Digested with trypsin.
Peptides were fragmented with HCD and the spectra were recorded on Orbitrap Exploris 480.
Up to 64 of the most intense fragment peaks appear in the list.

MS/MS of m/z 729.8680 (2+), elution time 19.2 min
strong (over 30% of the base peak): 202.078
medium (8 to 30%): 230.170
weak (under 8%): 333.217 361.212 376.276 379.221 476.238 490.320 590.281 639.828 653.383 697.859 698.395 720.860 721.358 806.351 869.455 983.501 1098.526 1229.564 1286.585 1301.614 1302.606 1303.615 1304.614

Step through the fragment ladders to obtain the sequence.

A neutral mass of 1457.721 Da follows from the precursor at m/z 729.8680 with charge 2+.

y ions read from the C-terminal end; the starting point is water plus a proton (19.018):
y1 376.276: +357.258 = K(+229.16)
y2 490.320: +114.044 = N
y3 653.383: +163.063 = Y
y5 869.455: +216.072 = a mass that would fit D + T, or E + S
y6 983.501: +114.046 = N
y7 1098.526: +115.025 = possibly D
Last y -> MH+ (whole peptide): 360.20 = M with the terminal +229.16

b ladder from the N-terminus, baseline proton = 1.007:
b1 361.212: +360.205 = M with the terminal +229.16
b2 476.238: +115.026 = possibly D
b3 590.281: +114.043 = N
b5 806.351: +216.070 = a mass that would fit D + T, or E + S
Step from the last b ion to MH+ less water: 634.37 = a stretch that the mass alone does not identify

So far the sequence reads (+229.16)-M<115.026>N<216.070>YNK(+229.16), with masses in place of the unread parts.

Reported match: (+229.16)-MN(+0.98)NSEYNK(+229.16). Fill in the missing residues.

Gap 115.026 -> N(+0.98) (115.027)
Gap 216.070 -> SE (216.075)
Peptide mass: 1457.723 Da (calculated).

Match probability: 99%
Marked peaks: y1 = 376.276, y2 = 490.320, y3 = 653.383, y5 = 869.455, y6 = 983.501, y7 = 1098.526, b1 = 361.212, b2 = 476.238, b3 = 590.281, b5 = 806.351, a1 = 333.217, p-H2O++ = 720.860, p-NH3++ = 721.358, cleaved tag = 230.170